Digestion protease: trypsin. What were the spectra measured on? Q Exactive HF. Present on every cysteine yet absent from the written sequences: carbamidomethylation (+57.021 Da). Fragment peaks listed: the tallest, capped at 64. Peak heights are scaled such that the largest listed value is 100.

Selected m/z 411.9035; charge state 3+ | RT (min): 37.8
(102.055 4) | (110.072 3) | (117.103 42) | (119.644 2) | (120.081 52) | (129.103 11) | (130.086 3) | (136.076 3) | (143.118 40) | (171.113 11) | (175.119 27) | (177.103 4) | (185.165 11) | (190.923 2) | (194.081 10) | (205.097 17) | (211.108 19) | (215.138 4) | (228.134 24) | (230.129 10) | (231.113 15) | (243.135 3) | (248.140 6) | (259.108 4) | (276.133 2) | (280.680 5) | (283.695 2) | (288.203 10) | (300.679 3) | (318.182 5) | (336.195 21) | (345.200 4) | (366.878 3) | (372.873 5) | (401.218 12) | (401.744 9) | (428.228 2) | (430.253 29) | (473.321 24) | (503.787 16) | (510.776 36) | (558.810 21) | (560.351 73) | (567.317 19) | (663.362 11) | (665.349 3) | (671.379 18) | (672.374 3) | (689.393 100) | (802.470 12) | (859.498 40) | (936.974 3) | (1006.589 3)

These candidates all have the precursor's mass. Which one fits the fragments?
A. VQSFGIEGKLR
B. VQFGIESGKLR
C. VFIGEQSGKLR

Pick B, VQFGIESGKLR. Series b and y, matched ions: 5 for A, 13 for B and 5 for C.

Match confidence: high, 99%
Peak annotations:
imm E 102.055
imm F 120.081
GI-CO internal 143.118
GI internal 171.113
y1 175.119
FG-CO internal 177.103
FG internal 205.097
b2-NH3 211.108
IE-CO internal 215.138
b2 228.134
IE internal 243.135
QF-CO internal 248.140
QF internal 276.133
y5(2+) 280.680
y2 288.203
FGI internal 318.182
y6-H2O(2+) 336.195
y6(2+) 345.200
y7(2+) 401.744
y8(2+) 430.253
y4 473.321
y9(2+) 503.787
y10-H2O(2+) 558.810
y5 560.351
y6-H2O 671.379
y6 689.393
y7 802.470
y8 859.498